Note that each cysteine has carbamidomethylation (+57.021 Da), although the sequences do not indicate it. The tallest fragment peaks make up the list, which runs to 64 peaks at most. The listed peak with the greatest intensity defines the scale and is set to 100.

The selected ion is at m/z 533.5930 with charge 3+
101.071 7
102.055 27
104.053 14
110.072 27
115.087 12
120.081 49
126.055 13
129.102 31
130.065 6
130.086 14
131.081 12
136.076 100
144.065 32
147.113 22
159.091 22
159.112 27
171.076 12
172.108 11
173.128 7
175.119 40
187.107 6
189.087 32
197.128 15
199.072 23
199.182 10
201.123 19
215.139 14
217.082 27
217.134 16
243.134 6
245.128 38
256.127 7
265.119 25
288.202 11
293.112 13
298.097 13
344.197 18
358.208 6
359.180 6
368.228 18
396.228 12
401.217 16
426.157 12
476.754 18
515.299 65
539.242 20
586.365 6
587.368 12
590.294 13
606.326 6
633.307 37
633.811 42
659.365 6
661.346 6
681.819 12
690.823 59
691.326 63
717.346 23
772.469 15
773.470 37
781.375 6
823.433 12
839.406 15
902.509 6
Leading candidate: HCQLLETPESWAK (0.99)
Modified residues: only the fixed ones; Share of listed intensity explained: 23%; Cleavages seen: 7 of 12; Protein match: Nuclear pore complex protein Nup98-Nup96 (NUP98, P52948); Position in protein: 1589-1601; Taxon: Homo sapiens; Observed mass: 1597.757 Da
Peak assignments: Q immonium = 101.07; E immonium = 102.06; H immonium = 110.07; y1-H2O = 129.10; y1-NH3 = 130.09; y1 = 147.11; W immonium = 159.09; y2-NH3 = 201.12; b2 = 298.10; y6++ = 359.18; b3 = 426.16; b4 = 539.24; b11++ = 691.33; y6 = 717.35; b6 = 781.38

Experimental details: The biological source of the sample is Homo sapiens. Sample details: material: tumor tissue; clinical group: adamantinomatous craniopharyngioma. Digestion of the proteins employed trypsin. Fragmentation: HCD; instrument: Q Exactive Plus.